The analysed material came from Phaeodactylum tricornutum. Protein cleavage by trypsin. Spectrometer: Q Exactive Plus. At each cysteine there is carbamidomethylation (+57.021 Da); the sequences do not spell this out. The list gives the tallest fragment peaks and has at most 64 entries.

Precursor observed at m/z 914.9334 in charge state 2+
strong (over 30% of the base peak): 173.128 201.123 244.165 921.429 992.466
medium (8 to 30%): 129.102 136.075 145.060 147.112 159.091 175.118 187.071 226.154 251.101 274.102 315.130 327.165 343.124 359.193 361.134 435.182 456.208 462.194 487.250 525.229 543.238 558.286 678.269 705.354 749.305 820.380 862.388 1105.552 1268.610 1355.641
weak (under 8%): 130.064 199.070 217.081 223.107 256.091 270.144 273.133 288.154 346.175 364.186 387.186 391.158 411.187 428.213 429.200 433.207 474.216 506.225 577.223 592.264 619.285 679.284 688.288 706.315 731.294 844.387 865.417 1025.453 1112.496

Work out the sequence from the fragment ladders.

The 2+ precursor ion, m/z 914.9334, has neutral mass 1827.852 Da.

Start at 19.018 (water plus a proton) and follow the y series from the C-terminus:
y1 147.112: +128.094 = K
y2 244.165: +97.053 = P
y3 359.193: +115.028 = D
y ion 487.250: +128.057 = a mass that would fit Q, or A + G
y ion 558.286: +71.036 = A
y ion 705.354: +147.068 = F
y ion 820.380: +115.026 = D
y ion 921.429: +101.049 = T
y ion 992.466: +71.037 = A
y ion 1105.552: +113.086 = L/I
y ion 1268.610: +163.058 = Y
y ion 1355.641: +87.031 = S
Going from the last y ion to the whole peptide (MH+): 473.22 = a gap, left open

For the b series, read from the N-terminus and start from a proton (1.007):
b2 201.123: +200.116 = a mass that would fit L/I + S, or T + V
b3 288.154: +87.031 = S
b ion 474.216: +186.062 = a mass that would fit W, or A + D, or E + G

Result: <gap 200.116>S<gap 186.062>SYLATDFA<gap 128.057>DPK, incomplete where a mass is shown. I and L are not distinguished.

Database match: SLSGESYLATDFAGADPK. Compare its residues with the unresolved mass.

200.116 = SL (calculated 200.116)
186.062 = GE (calculated 186.064)
128.057 = GA (calculated 128.059)
Calculated mass 1827.853 Da; observed 1827.852 Da.

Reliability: 99%
What each peak is: 244.165 y2+, 173.128 a2+, 992.466 y10+, 201.123 b2+, 921.429 y9+, 1105.552 y11+, 274.102 int. SGE, 705.354 y7+, 487.250 y5+, 129.102 y1-H2O+, 136.075 Imm-Y, 820.380 y8+, 226.154 y2-H2O+, 558.286 y6+, 1355.641 y13+, 359.193 y3+, 361.134 int. SGES, 1268.610 y12+, 187.071 int. GE, 145.060 int. SG, 456.208 b5-H2O+, 147.112 y1+, 315.130 int. AGAD, 543.238 b6-H2O+, 251.101 int. SY, 327.165 b4-H2O+, 217.081 int. ES, 288.154 b3+, 256.091 int. SGE-H2O, 364.186 int. SYL, 474.216 b5+, 270.144 b3-H2O+, 223.107 int. SY-CO, 346.175 int. SYL-H2O, 199.070 int. ES-H2O, 391.158 int. DFAG, 387.186 int. LSGE